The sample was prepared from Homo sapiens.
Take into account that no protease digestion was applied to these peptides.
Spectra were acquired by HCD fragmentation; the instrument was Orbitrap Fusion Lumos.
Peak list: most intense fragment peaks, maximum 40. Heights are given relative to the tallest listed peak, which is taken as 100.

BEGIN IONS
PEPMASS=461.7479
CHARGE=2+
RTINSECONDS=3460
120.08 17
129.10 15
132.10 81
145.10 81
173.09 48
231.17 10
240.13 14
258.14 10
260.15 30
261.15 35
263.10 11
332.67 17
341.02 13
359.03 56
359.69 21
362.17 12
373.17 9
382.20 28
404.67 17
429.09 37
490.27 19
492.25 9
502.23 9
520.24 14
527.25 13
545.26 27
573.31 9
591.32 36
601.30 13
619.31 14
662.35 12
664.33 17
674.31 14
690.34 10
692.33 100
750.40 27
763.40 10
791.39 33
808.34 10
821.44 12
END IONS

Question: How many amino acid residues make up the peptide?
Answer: 8 residues long.

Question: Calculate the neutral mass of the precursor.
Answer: 921.481 Da, the result of (m/z minus 1.00728) times 2.

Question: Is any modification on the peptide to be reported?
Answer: No modification to report.

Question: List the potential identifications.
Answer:
1) TAEKDFVL, probability 99%

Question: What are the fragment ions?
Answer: immonium F 120.08 | y1 132.10 | a2 145.10 | b2 173.09 | y2 231.17 | EK-H2O internal 240.13 | EK internal 258.14 | DF internal 263.10 | DFV internal 362.17 | EKD internal 373.17 | KDFV internal 490.27 | EKDF internal 520.24 | b5-H2O 527.25 | b5 545.26 | a6 664.33 | b6-H2O 674.31 | b6 692.33 | y6 750.40 | a7 763.40 | b7 791.39 | y7 821.44